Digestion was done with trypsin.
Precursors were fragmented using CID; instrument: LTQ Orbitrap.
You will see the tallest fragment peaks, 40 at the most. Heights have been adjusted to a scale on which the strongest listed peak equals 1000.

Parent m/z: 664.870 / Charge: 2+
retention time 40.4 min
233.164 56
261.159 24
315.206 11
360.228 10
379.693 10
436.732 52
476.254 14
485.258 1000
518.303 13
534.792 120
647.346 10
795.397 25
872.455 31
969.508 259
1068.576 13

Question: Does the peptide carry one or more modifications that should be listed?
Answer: No reportable modification.

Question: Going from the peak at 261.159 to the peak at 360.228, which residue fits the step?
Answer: That is a gap of 99.069, so it matches valine (V) (residue mass 99.068).

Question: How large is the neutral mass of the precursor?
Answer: It comes to 1327.725 Da, via (m/z − 1.00728) × 2.

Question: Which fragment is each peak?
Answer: 233.164 a2; 261.159 b2; 360.228 b3; 379.693 y6-NH3^2+; 436.732 y7^2+; 476.254 y8-H2O^2+; 485.258 y8^2+; 518.303 y4; 534.792 y9^2+; 647.346 y5; 872.455 y7; 969.508 y8; 1068.576 y9

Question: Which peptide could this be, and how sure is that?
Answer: {"FLVPPQESQKR": "99%"}

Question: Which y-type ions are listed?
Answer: y4, y5, y7, y8 and y9.

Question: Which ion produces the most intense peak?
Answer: For m/z 485.258, the assignment is y8^2+: the last 8 residues (PPQESQKR), charge 2+.

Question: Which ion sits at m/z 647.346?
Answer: m/z 647.346 is identified as y5, representing the last 5 residues (ESQKR), charge 1+.

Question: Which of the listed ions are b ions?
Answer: b2 and b3.